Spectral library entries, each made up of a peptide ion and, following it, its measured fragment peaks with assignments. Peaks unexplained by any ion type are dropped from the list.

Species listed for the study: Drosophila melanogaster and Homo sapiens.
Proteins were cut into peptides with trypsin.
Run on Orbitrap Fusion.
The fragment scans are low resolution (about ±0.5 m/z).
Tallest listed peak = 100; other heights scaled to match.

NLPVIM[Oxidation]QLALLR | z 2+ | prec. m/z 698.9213
175.13	7	y1
200.14	37	a2
228.12	8	b2
288.19	4	y2
325.19	6	b3
401.26	5	y3
430.77	2	y7++
472.28	8	y4
473.27	2	y4 M+1
487.39	8	y8++
585.48	100	y5 or y10++
641.85	3	y11++
713.35	11	y6
714.30	4	y6 M+1
860.38	15	y7
861.38	4	y7 M+1
973.50	17	y8
974.45	7	y8 M+1
1072.52	4	y9
1073.56	2	y9 M+1
1169.58	21	y10
1170.60	10	y10 M+1
Estimated probability: 0.99

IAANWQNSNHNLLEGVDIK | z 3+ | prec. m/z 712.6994
147.18	33	y1
157.23	77	a2
159.16	28	Imm-W
185.16	100	b2
242.22	8	y2-H2O
256.19	16	b3
260.23	86	y2
357.21	7	y3-H2O
370.34	9	b4
375.25	28	y3
376.25	7	y3 M+1
474.27	6	y4
514.27	9	y5-NH3
531.33	31	y5
532.37	10	y5 M+1
556.27	5	b5
642.33	6	y6-H2O
660.34	26	y6
727.00	33	y13++
773.42	30	y7
774.39	17	y7 M+1
791.19	41	y14++
886.44	15	y8
887.47	8	y8 M+1
941.13	48	y16++
967.69	14	y17-H2O++
976.67	83	y17++
1000.46	14	y9
1001.45	10	y9 M+1
1012.22	56	y18++
Estimated probability: 0.99

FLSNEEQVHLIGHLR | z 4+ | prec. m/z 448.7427
120.08	100	Imm-F
157.07	12	y1-H2O
175.12	25	y1
213.09	6	y3++
233.17	36	a2
261.18	9	b2
288.18	22	y2
298.20	6	y5++
423.29	22	y7++
425.24	6	y3
482.17	20	y4
483.23	7	y4 M+1
573.23	11	b5-H2O
595.29	23	y5
596.30	9	y5 M+1
601.31	11	y10++
665.81	13	y11++
708.39	16	y6
709.33	6	y6 M+1
766.37	7	y13++
845.41	16	y7
Estimated probability: 0.99